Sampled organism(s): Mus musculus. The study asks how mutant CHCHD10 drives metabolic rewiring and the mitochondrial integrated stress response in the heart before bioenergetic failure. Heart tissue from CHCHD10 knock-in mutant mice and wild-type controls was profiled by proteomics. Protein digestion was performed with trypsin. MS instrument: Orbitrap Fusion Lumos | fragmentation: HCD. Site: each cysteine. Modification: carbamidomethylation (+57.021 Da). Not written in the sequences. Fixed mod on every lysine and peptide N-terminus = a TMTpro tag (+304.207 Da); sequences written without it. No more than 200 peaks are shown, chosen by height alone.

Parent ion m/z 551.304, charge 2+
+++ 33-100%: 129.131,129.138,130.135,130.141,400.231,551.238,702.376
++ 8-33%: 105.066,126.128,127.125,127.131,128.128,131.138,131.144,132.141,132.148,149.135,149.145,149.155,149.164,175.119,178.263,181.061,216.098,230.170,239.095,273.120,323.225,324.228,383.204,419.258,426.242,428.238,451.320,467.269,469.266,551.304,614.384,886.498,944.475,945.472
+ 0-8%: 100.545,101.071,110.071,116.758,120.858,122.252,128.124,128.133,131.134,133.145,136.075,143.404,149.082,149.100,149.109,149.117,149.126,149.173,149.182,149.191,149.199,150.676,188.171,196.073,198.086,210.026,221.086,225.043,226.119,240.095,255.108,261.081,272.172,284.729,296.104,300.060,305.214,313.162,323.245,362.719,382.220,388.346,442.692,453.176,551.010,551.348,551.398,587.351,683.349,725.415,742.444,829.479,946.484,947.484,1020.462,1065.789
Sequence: NPADPQR
Confidence: 0.60
Neutral mass: 1100.593 Da
Ions assigned: 175.119: y1, 400.231: y3, 683.349: y6, 419.258: b1, 587.351: b3, 702.376: b4, 382.220: y3-H2O, 383.204: y3-NH3, 551.304: precursor^2+, 101.071: immonium Q, 305.214: intact tag, 126.128: reporter, 127.125: reporter, 127.131: reporter, 128.124: reporter, 128.128: reporter, 128.133: reporter, 129.131: reporter, 129.138: reporter, 130.135: reporter, 130.141: reporter, 131.134: reporter, 131.138: reporter, 131.144: reporter, 132.141: reporter, 132.148: reporter, 133.145: reporter